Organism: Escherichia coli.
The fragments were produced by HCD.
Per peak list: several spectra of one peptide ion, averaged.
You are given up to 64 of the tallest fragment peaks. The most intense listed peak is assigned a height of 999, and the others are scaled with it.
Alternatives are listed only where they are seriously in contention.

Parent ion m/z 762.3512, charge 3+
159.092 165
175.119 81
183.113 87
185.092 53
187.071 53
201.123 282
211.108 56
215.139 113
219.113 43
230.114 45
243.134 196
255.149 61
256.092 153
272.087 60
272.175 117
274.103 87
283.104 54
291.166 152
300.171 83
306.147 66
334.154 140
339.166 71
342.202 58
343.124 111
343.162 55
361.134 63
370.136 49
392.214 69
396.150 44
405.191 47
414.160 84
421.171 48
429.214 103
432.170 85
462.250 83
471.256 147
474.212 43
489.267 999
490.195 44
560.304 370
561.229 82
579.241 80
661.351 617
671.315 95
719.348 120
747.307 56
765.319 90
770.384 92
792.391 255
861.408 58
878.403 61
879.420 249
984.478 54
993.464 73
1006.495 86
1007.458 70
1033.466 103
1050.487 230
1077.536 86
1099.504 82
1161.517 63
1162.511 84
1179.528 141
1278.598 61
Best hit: ASDSAFWLEVEGNSMTAPTGSK, very high
Mods: none
Molecular formula: C98H149N25O36S
Calculated monoisotopic mass: 2284.0318 Da
Order taken from the database: A1-D3, G20-K22
Peaks accounted for:
159.09  W immonium
187.07  int EG
215.14  int LE-CO
219.11  int AF
243.13  int LE
256.09  b3-H2O
272.18  int WL-CO
274.10  b3
291.17  y3
300.17  int WL
306.15  int SAF
334.15  int FW
342.20  int LEV
343.12  b4-H2O
343.16  int PTGS
361.13  b4
392.21  y4
405.19  int AFW
414.16  b5-H2O
421.17  int DSAF
429.21  int WLE
432.17  b5
471.26  y5-H2O
489.27  y5
560.30  y6
561.23  b6-H2O
579.24  b6
661.35  y7
671.32  y19^3
747.31  b7-H2O
765.32  b7
792.39  y8
861.41  y9-H2O
878.40  b8
879.42  y9
993.46  y10
1033.47  y11-NH3
1050.49  y11
1161.52  y12-H2O
1162.51  y12-NH3
1179.53  y12
1278.60  y13